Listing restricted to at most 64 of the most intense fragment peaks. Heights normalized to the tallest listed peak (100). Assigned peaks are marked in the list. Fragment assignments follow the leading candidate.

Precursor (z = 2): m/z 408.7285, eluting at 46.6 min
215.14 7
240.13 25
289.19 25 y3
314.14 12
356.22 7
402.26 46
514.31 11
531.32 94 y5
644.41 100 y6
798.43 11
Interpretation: GDLELAAK
Confidence in the match: 90%
Molecular formula: C35H61N9O13
Calculated monoisotopic mass: 815.4389 Da
Precursor mass error: +4.4 ppm
Intensity explained: 65%
Backbone bonds with an ion: 3 of 7
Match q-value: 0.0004
Observed mass: 815.442 Da

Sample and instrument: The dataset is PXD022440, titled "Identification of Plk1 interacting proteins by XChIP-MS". The specimen is from Xenopus laevis. Sample conditions: material: chromatin immunoprecipitate from sperm nuclei replicated in egg extract; extract: formaldehyde cross-linked chromatin immunoprecipitation, in-gel tryptic digest. enzyme=trypsin. The mass spectrometer was TripleTOF 4600.